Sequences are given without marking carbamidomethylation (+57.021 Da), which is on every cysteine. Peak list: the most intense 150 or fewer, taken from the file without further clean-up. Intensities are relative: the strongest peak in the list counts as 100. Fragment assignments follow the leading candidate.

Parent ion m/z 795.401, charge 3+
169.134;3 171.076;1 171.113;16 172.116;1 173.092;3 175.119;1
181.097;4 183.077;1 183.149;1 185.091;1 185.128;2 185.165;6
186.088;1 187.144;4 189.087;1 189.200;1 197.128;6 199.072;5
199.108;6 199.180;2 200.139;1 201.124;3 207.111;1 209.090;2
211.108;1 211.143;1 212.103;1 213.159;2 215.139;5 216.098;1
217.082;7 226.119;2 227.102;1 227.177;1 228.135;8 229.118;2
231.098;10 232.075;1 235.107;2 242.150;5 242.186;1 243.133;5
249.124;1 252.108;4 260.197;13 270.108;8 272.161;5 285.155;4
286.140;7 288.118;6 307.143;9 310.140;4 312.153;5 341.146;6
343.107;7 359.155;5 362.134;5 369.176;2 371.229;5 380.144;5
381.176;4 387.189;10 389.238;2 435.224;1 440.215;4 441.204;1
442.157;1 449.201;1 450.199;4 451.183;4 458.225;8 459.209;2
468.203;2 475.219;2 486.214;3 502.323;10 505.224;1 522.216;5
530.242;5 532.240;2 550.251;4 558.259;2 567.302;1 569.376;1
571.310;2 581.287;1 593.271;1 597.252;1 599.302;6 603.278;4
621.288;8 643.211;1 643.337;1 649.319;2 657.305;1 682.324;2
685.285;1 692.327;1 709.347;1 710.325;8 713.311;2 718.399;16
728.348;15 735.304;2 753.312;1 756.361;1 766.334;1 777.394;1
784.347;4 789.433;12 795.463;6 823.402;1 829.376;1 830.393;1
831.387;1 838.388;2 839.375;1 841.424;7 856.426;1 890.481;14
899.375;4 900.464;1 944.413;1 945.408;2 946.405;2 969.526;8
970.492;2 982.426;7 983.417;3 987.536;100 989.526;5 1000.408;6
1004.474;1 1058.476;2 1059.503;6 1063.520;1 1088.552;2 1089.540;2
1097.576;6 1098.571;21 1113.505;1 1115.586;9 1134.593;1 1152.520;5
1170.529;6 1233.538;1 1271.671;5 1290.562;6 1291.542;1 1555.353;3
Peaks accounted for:
260.197,y2 +IK
389.238,y3 +E
502.323,y4 +L
718.399,y6 +SE
789.433,y7 +A
890.481,y8 +T
987.536,y9 +P
1115.586,y10 +Q
1271.671,y12 +GV
171.113,b2 +VA
286.140,b3 +D
387.189,b4 +T
458.225,b5 +A
621.288,b6 +Y
784.347,b7 +Y
899.375,b8 +D
1113.505,b10 +TL
1170.529,b11 +G
242.186,y2-H2O
371.229,y3-H2O
969.526,y9-H2O
1097.576,y10-H2O
1098.571,y10-NH3
369.176,b4-H2O
440.215,b5-H2O
603.278,b6-H2O
766.334,b7-H2O
1152.520,b11-H2O
756.361,a7
173.092,TA internal
181.097,PT-H2O internal
187.144,TL-CO internal
189.087,DT-CO internal
197.128,TL-H2O internal
199.072,DT-H2O internal
199.108,PT internal
200.139,VQ-CO internal
207.111,AY-CO internal
215.139,TL internal
217.082,DT internal
226.119,QP internal
228.135,VQ internal
235.107,AY internal
243.133,EL internal
270.108,ADT-H2O internal
272.161,TLG internal
285.155,GVQ internal
288.118,ADT internal
359.155,ADTA internal
362.134,YDT-H2O internal
380.144,YDT internal
442.157,YYD internal
451.183,DTAY internal
459.209,SELE internal
599.302,PTASEL internal
172.116,b2 iso1
What it could be: {"VADTAYYDTLGVQPTASELEIK": "secure, 99%"}
Modified residues: none | Backbone bonds with an ion: 17 of 21 | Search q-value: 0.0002 | Precursor neutral mass: 2383.181 Da

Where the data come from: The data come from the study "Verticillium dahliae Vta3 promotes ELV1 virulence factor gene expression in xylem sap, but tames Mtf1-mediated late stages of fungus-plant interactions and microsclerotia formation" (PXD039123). This one is from Verticillium dahliae JR2. Conditions of this sample: strain: JR2; material: mycelium; medium: potato dextrose medium; time: 5 days growth; extract: GFP-Trap pull-down eluate. The digestion used trypsin. The mass spectrometer used for acquisition was Q Exactive HF. Peaks come from MaxQuant's processed lists, in which most multiply charged fragments are given as 1+.